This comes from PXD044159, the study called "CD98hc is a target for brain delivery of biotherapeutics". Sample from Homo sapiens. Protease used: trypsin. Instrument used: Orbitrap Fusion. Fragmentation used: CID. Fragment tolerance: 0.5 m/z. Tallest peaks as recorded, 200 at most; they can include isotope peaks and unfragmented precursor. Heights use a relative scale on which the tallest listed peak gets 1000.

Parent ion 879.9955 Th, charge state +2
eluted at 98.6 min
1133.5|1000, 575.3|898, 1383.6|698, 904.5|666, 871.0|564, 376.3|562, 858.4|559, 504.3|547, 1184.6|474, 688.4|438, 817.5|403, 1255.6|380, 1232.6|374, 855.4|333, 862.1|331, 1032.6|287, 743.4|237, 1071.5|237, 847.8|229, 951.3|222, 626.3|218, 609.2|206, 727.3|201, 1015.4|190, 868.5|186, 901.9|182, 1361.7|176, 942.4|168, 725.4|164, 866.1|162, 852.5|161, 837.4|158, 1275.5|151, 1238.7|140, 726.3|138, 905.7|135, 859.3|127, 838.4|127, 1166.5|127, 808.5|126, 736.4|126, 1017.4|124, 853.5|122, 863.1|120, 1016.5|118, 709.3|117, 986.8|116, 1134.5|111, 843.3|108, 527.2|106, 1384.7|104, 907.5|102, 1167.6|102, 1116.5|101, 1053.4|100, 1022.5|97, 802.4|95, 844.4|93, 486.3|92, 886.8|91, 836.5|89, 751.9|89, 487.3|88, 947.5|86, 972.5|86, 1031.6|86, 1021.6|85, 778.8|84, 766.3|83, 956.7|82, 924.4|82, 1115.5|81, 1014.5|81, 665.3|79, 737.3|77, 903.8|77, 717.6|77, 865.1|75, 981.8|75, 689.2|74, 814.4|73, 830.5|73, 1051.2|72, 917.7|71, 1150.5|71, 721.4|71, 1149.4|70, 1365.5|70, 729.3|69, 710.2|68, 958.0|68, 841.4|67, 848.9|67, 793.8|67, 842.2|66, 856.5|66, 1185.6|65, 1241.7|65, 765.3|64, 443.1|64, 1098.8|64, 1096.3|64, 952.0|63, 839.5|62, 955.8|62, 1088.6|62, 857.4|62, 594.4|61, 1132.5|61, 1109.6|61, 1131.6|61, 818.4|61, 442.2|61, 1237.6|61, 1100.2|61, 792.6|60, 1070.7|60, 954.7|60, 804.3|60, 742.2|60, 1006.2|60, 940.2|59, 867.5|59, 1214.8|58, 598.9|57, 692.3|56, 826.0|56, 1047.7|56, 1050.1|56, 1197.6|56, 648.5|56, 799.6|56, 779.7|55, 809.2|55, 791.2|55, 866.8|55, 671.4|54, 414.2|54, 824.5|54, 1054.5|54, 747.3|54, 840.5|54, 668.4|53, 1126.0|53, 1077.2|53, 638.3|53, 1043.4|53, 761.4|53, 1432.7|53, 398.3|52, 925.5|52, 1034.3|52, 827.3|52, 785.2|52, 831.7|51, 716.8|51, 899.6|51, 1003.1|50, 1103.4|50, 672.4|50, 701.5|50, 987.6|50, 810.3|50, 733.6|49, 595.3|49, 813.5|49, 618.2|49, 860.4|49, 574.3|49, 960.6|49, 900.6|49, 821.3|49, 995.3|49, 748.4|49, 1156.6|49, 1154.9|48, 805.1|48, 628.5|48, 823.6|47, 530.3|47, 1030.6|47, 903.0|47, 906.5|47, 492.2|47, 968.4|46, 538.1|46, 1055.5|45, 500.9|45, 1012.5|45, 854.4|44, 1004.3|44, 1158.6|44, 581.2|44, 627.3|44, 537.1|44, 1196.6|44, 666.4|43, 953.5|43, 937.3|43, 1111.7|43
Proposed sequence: LNVAEVTQSEIAQK(tmt) [confident]
Mods: a TMT 6/10/11-plex tag on K14
Intensity explained: 46%
Bonds covered: 10 of 13
Taxon: Homo sapiens
Residues the ladder does not order: L1-A4
Annotation: y1 at 376.3, b4 at 398.3, y2-H2O at 486.3, y2 at 504.3, b5 at 527.2, y3 at 575.3, b6-NH3 at 609.2, b6 at 626.3, b6 13C at 627.3, y4-NH3 at 671.4, y4 at 688.4, b7-H2O at 709.3, b7-H2O 13C at 710.2, b7 at 727.3, y5 at 817.5, y5 13C at 818.4, b8-H2O at 837.4, b8 at 855.4, b8 13C at 856.5, precursor-H2O²⁺ at 871.0, y6 at 904.5, b9-H2O at 924.4, b9 at 942.4, y7-H2O at 1014.5, y7 at 1032.6, b10-H2O at 1053.4, b10 at 1071.5, y8-H2O at 1115.5, y8-NH3 at 1116.5, y8 at 1133.5, y8 13C at 1134.5, b11-H2O at 1166.5, b11 at 1184.6, b11 13C at 1185.6, y9 at 1232.6, b12-H2O at 1237.6, b12 at 1255.6, y10 at 1361.7, b13 at 1383.6, b13 13C at 1384.7